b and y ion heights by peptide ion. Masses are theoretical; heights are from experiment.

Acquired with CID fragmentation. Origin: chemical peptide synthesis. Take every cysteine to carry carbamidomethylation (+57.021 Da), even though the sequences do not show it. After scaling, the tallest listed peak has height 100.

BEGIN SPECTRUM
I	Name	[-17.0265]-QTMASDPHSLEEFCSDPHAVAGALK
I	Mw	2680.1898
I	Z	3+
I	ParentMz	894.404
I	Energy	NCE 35
m/z|RA|Ion
279.684|1.11|y6++
344.127|13.33|b3+
383.732|7.78|y8++
388.255|10.00|y4+
415.165|8.89|b4+
432.259|64.46|y9++
459.293|8.89|y5+
489.772|1.11|y10++
502.197|2.22|b5+
533.288|3.33|y11++
558.361|7.78|y6+
613.303|6.67|y12++
617.224|3.33|b6+
629.398|18.90|y7+
655.272|2.22|b12++
686.838|15.56|y13++
714.276|4.45|b7+
728.806|2.22|b13++
751.359|10.00|y14++
766.457|8.89|y8+
808.821|4.45|b14++
815.880|8.89|y15++
851.335|14.45|b8+
852.337|6.67|b15++
863.510|61.10|y9+
872.422|26.67|y16++
909.851|1.11|b16++
915.938|22.22|y17++
938.367|5.55|b9+
958.377|2.22|b17++
978.537|6.67|y10+
984.468|10.00|y18++
1026.907|5.55|b18++
1032.994|100.00|y19++
1051.451|5.55|b10+
1062.425|6.67|b19++
1065.569|15.56|y11+
1090.507|7.78|y20++
1111.959|50.00|b20++
1134.024|8.89|y21++
1147.478|4.45|b21++
1169.542|3.33|y22++
1175.989|5.55|b22++
1180.494|6.67|b11+
1211.507|14.45|b23++
1225.599|8.89|y12+
1235.062|5.55|y23++
1268.049|15.56|b24++
1309.536|13.33|b12+
1372.668|5.55|y13+
1456.605|4.45|b13+
1818.695|18.90|b16+
END SPECTRUM

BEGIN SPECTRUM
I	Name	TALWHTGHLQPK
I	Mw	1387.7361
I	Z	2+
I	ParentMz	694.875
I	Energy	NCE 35
m/z|RA|Ion
244.166|25.00|y2+
286.176|7.00|b3+
355.685|8.00|b6++
372.224|4.00|y3+
459.251|12.00|y8++
472.255|9.00|b4+
485.308|8.00|y4+
509.267|2.00|b9++
552.291|35.01|y9++
573.296|20.00|b10++
609.314|60.99|b5+
621.823|6.00|b11++
622.367|10.00|y5+
644.352|9.00|y11++
679.389|30.00|y6+
710.362|13.00|b6+
767.383|4.00|b7+
780.436|48.00|y7+
904.442|11.00|b8+
917.495|71.00|y8+
1017.526|26.00|b9+
1103.574|17.00|y9+
1145.585|100.00|b10+
1216.659|2.00|y10+
END SPECTRUM

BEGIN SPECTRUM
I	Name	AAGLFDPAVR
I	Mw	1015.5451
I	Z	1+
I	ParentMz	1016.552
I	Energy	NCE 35
m/z|RA|Ion
442.277|100.00|y4+
557.304|1.00|y5+
842.441|4.00|b9+
874.478|4.00|y8+
END SPECTRUM

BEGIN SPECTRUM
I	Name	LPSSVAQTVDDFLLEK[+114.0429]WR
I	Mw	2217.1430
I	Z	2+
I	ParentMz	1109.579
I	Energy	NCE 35
m/z|RA|Ion
361.198|18.01|y2+
385.208|2.00|b4+
484.277|9.00|b5+
555.314|10.00|b6+
603.336|72.02|y3+
668.338|2.00|y9++
683.372|18.01|b7+
717.872|2.00|y10++
732.379|91.02|y4+
768.396|5.00|y11++
784.420|6.00|b8+
832.426|4.00|y12++
845.463|77.00|y5+
867.944|11.00|y13++
883.488|15.00|b9+
917.478|5.00|y14++
929.483|4.00|b16++
958.547|39.99|y6+
960.994|17.00|y15++
998.515|34.01|b10+
1004.510|27.00|y16++
1022.523|7.00|b17++
1053.037|52.00|y17++
1105.615|2.00|y7+
1220.642|66.02|y8+
1260.611|7.00|b12+
1335.669|100.00|y9+
1373.695|10.00|b13+
1434.738|47.00|y10+
1486.779|11.00|b14+
1535.785|70.02|y11+
1615.821|12.00|b15+
1663.844|25.00|y12+
1734.881|52.00|y13+
1833.949|2.00|y14+
1857.959|11.00|b16+
1920.981|3.00|y15+
END SPECTRUM

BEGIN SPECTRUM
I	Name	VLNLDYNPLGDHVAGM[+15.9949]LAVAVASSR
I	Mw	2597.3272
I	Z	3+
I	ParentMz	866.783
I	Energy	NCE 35
m/z|RA|Ion
262.151|1.00|y2+
327.203|9.00|b3+
349.183|4.00|y3+
420.220|6.00|y4+
440.287|4.00|b4+
510.779|2.00|y10++
519.289|10.00|y5+
539.290|2.00|y11++
555.314|9.00|b5+
574.808|2.00|y12++
590.326|18.99|y6+
676.336|3.00|b12++
689.394|20.00|y7+
692.872|3.00|y14++
718.377|9.00|b6+
725.870|4.00|b13++
750.385|4.00|y15++
760.431|13.00|y8+
761.388|9.00|b14++
778.896|7.00|y16++
789.899|6.00|b15++
832.420|7.00|b7+
835.438|7.00|y17++
873.515|3.00|y9+
883.965|40.99|y18++
919.959|4.00|b17++
940.986|47.00|y19++
955.477|20.00|b18++
1005.012|12.00|b19++
1020.551|2.00|y10+
1022.518|60.99|y20++
1040.530|11.00|b20++
1042.557|2.00|b9+
1077.572|10.00|y11+
1080.031|100.00|y21++
1090.064|3.00|b21++
1099.578|2.00|b10+
1125.583|9.00|b22++
1136.573|38.99|y22++
1148.609|6.00|y12+
1169.099|3.00|b23++
1193.595|91.02|y23++
1212.615|2.00|b24++
1214.605|2.00|b11+
1247.678|1.00|y13+
1250.137|1.00|y24++
1384.737|1.00|y14+
1521.770|2.00|b14+
END SPECTRUM

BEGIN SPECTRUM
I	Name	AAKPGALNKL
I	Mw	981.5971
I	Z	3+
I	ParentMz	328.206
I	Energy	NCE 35
m/z|RA|Ion
132.102|3.03|y1+
143.081|9.09|b2+
244.166|12.12|y4++
248.648|7.57|b6++
271.176|1.52|b3+
279.684|18.18|y5++
305.190|9.09|b7++
308.195|1.52|y6++
356.721|7.57|y7++
374.240|24.24|y3+
420.769|66.65|y8++
425.251|3.03|b5+
426.259|4.54|b9++
456.287|100.00|y9++
487.324|10.61|y4+
496.288|15.15|b6+
712.435|3.03|y7+
END SPECTRUM

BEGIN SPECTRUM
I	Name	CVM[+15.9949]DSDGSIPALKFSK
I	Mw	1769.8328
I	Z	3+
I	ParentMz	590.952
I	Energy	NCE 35
m/z|RA|Ion
260.106|7.00|b2+
381.213|2.00|y3+
395.745|70.02|y7++
407.142|5.00|b3+
452.287|3.00|y8++
495.803|1.00|y9++
509.308|4.00|y4+
522.169|5.00|b4+
524.313|17.00|y10++
581.827|13.00|y11++
609.201|2.00|b5+
622.392|3.00|y5+
625.343|14.00|y12++
682.856|24.00|y13++
693.429|5.00|y6+
724.228|13.00|b6+
756.374|100.00|y14++
781.249|3.00|b7+
790.482|77.00|y7+
805.908|5.00|y15++
812.871|2.00|b15++
868.281|17.00|b8+
981.365|5.00|b9+
END SPECTRUM

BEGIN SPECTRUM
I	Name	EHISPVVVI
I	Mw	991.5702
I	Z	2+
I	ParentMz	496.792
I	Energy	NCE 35
m/z|RA|Ion
231.170|9.00|y2+
330.239|1.00|y3+
380.193|1.00|b3+
381.711|8.00|b7++
431.245|100.00|b8++
663.346|2.00|b6+
762.414|27.00|b7+
861.483|12.00|b8+
END SPECTRUM

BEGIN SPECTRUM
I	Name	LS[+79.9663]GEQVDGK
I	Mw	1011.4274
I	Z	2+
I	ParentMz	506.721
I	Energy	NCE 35
m/z|RA|Ion
147.113|4.00|y1+
204.134|100.00|y2+
209.618|2.00|y4++
281.090|27.00|b2+
319.161|62.01|y3+
338.111|2.00|b3+
366.680|4.00|y7++
418.230|39.99|y4+
450.179|62.99|y8++
467.154|33.01|b4+
546.288|48.00|y5+
595.212|10.00|b5+
675.331|11.00|y6+
694.281|12.00|b6+
732.352|66.99|y7+
809.308|58.01|b7+
866.329|4.00|b8+
899.351|37.99|y8+
END SPECTRUM

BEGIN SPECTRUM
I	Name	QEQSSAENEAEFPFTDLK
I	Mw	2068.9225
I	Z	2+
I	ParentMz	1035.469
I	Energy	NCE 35
m/z|RA|Ion
375.224|4.00|y3+
386.167|2.00|b3+
473.199|1.00|b4+
476.271|5.00|y4+
560.231|1.00|b5+
623.340|4.00|y5+
631.268|2.00|b6+
720.393|100.00|y6+
760.311|3.00|b7+
842.889|1.00|y15++
867.461|66.02|y7+
874.354|3.00|b8+
906.918|11.00|y16++
971.439|14.00|y17++
996.504|23.00|y8+
1003.396|18.99|b9+
1067.541|28.00|y9+
1074.433|5.00|b10+
1196.583|10.00|y10+
1203.476|18.01|b11+
1310.626|24.00|y11+
1350.544|28.00|b12+
1439.669|18.01|y12+
1447.597|1.00|b13+
1510.706|11.00|y13+
1594.666|3.00|b14+
1597.738|6.00|y14+
1684.770|6.00|y15+
1695.713|2.00|b15+
1810.740|5.00|b16+
1812.829|2.00|y16+
1923.824|2.00|b17+
END SPECTRUM

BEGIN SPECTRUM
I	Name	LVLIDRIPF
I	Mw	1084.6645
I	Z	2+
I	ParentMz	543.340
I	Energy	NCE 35
m/z|RA|Ion
263.139|68.02|y2+
326.244|12.00|b3+
376.223|2.00|y3+
412.274|2.00|b7++
437.263|1.00|y7++
439.328|6.00|b4+
460.800|8.00|b8++
486.797|4.00|y8++
532.324|7.00|y4+
647.351|14.00|y5+
710.456|3.00|b6+
760.435|24.00|y6+
823.540|100.00|b7+
END SPECTRUM